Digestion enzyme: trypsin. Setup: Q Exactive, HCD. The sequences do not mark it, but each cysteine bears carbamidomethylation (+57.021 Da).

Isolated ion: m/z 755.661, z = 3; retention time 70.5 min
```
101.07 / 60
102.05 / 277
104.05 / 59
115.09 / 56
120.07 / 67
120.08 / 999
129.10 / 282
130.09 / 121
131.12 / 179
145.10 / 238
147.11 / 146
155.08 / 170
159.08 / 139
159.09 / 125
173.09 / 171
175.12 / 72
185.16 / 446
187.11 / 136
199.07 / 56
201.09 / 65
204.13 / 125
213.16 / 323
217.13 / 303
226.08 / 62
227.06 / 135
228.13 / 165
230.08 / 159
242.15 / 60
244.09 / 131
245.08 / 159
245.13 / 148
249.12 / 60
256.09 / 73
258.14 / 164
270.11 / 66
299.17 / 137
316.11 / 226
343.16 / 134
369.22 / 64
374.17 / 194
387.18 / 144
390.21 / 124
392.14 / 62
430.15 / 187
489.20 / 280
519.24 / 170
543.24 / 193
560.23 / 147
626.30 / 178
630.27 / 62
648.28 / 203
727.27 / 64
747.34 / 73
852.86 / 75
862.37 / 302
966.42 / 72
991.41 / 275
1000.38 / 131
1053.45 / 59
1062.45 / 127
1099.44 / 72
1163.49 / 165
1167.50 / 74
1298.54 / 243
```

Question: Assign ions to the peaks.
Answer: 147.11 [y1], 519.24 [y4], 648.28 [y5], 747.34 [y6], 862.37 [y7], 991.41 [y8], 1062.45 [y9], 1163.49 [y10], 228.13 [b2], 343.16 [b3], 543.24 [b5], 129.10 [y1-H2O], 130.09 [y1-NH3], 258.14 [y2-H2O], 387.18 [y3-H2O], 630.27 [y5-H2O], 852.86 [y15-H2O++], 316.11 [internal DEA], 374.17 [internal PFE], 392.14 [internal FED], 430.15 [internal NDEA], 489.20 [internal PFED], 560.23 [internal PFEDA], 102.05 [E immonium], 120.08 [F immonium]

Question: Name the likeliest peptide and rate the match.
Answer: INDEAPFEDATAEDVENEEK (secure, 99%)

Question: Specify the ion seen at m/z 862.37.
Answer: m/z 862.37 is y7: the last 7 residues (DVENEEK), charge 1+.